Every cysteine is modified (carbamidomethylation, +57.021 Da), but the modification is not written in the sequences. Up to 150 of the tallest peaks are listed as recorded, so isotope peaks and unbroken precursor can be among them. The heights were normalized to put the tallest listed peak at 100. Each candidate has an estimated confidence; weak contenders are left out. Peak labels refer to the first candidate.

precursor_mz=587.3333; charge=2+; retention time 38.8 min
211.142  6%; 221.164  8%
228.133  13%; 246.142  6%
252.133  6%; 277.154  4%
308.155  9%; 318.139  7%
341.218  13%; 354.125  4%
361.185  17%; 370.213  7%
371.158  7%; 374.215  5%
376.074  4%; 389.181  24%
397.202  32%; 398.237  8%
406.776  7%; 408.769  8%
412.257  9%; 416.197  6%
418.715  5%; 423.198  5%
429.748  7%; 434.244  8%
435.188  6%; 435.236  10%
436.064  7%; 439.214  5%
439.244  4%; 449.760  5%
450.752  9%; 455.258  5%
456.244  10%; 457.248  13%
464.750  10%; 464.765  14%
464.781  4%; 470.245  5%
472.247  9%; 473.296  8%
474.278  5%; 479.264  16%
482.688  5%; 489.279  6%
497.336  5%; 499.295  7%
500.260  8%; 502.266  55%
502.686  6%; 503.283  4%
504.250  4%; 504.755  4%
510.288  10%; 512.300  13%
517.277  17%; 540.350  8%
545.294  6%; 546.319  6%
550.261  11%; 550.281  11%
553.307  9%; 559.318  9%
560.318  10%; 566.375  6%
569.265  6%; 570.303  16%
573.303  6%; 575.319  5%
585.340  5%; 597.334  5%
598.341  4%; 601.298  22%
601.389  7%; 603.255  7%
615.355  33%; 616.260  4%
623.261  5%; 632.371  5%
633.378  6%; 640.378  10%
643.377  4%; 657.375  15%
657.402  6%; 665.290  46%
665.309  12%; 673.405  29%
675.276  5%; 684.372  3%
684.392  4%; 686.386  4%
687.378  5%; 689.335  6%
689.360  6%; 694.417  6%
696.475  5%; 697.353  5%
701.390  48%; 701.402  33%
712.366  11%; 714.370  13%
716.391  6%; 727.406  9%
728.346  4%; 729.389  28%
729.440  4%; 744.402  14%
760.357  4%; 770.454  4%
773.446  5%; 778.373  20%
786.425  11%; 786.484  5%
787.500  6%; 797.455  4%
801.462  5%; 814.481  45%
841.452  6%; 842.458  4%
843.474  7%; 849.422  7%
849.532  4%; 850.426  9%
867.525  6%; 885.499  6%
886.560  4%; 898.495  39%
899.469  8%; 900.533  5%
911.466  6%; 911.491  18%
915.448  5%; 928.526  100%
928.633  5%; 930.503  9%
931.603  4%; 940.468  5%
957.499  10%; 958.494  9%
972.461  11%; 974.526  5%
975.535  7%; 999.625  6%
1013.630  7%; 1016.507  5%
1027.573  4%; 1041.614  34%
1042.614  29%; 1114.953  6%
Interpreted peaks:
* 228.133 = y2-H2O
* 246.142 = y2
* 341.218 = ILN internal
* 389.181 = APGY internal
* 412.257 = AILN internal
* 455.258 = y4-H2O
* 456.244 = y4-NH3
* 464.765 = b9 2+
* 489.279 = a5
* 500.260 = b5-NH3
* 502.266 = PGYAI internal
* 512.300 = b10-H2O 2+
* 517.277 = b5
* 570.303 = b6-H2O
* 640.378 = y6-NH3
* 657.402 = y6
* 673.405 = a7
* 684.372 = b7-NH3
* 701.402 = b7
* 786.484 = a8
* 797.455 = b8-NH3
* 814.481 = b8
* 900.533 = a9
* 911.491 = b9-NH3
* 928.526 = b9
* 957.499 = y9-NH3
* 974.526 = y9
* 1041.614 = b10
* 1042.614 = b10 isotope
Top candidate: KAPGYAILNLN
Confidence in the match: 98%
Other candidates: none
PTMs: none
Molecular formula: C54H88N14O15
Monoisotopic mass: 1172.6554 Da
Backbone bonds with an ion: 6 of 10
Protein: TonB dependent receptor (CCNA_03615, A0A0H3CDK2)
Protein positions: 620-630
Taxon: Caulobacter vibrioides
Neutral mass: 1172.652 Da
Peptide ends: one end was not made by the enzyme
Order taken from the database: K1-A2, P3-Y5, A6-I7

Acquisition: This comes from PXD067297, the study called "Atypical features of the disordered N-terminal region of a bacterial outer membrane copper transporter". The biological material was derived from Caulobacter vibrioides NA1000. Experimental condition: strain: NA1000; medium: PYE. Peptides were produced with trypsin as the protease. Run on timsTOF Pro.